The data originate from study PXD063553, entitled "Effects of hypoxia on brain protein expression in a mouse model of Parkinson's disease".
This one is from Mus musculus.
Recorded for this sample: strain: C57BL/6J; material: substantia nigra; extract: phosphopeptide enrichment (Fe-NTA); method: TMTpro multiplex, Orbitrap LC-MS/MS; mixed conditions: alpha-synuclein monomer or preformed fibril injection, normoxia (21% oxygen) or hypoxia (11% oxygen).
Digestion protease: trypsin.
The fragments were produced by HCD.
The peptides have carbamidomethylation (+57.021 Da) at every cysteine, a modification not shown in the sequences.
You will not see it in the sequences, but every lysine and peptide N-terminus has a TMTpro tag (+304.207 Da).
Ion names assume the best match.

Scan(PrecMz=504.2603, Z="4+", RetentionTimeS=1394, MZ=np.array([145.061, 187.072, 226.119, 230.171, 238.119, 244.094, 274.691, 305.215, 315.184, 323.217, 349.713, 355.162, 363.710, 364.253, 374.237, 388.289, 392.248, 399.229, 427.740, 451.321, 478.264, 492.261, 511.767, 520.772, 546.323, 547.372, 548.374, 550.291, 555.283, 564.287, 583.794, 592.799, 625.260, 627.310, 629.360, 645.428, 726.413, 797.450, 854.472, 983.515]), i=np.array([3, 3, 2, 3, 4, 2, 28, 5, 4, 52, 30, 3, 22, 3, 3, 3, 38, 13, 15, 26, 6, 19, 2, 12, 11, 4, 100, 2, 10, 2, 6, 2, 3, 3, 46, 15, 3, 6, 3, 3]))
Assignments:
- int(GS), 145.061
- int(GE), 187.072
- int(PAG), 226.119
- int(GEG), 244.094
- y2^2+, 274.691
- intact tag, 305.215
- y3^2+, 323.217
- int(PAGE), 355.162
- a1, 364.253
- b1, 392.248
- y1, 451.321
- b3, 546.323
- y2, 548.374
- b4-98, 629.360
- y3, 645.428
- b5-98, 726.413
- b6-98, 797.450
- b7-98, 854.472
- b8-98, 983.515
Top candidate: SPGT(+79.97)PAGEGSGSPPK
Conf.: 99%
Molecular formula: C71[13C]14H139N18[15N]4O31P
Calculated monoisotopic mass: 2013.0065 Da
Matched intensity: 68%
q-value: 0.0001
Protein: Alpha-adducin (Add1, Q9QYC0)
Location: 355-369
Protein's organism: Mus musculus
Precursor neutral mass: 2013.012 Da